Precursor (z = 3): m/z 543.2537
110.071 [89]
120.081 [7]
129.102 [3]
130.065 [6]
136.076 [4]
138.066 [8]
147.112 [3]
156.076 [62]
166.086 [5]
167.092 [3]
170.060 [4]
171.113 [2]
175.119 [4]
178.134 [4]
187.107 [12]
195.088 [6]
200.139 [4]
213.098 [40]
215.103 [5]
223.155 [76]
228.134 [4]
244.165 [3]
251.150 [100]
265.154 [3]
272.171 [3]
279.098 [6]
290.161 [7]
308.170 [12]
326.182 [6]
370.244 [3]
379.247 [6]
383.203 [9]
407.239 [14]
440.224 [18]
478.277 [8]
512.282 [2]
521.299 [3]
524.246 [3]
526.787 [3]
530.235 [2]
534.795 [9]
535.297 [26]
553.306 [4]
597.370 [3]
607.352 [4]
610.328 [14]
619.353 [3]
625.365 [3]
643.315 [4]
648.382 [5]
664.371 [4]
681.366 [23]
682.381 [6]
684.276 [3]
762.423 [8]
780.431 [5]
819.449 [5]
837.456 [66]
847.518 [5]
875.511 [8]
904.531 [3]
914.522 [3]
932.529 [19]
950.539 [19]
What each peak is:
* 110.071 = imm H
* 120.081 = imm F
* 136.076 = imm Y
* 175.119 = y1
* 524.246 = y4
* 530.235 = b4
* 643.315 = b5
* 684.276 = y5
Assignment: TYHQLISTC[+57.0215]DFSR
Confidence: 0.90
Formula: C70H106N20O23S; Theoretical neutral mass: 1626.7460 Da; Precursor error: -4.2 ppm; Share of listed intensity explained: 14%; Precursor neutral mass: 1626.739 Da; Order taken from the database: T1-Q4, I6-T8, D10-S12

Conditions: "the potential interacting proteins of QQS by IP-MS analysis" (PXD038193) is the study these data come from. Organism(s): Arabidopsis thaliana. Proteolysis: trypsin. Which instrument and fragmentation? LTQ and HCD.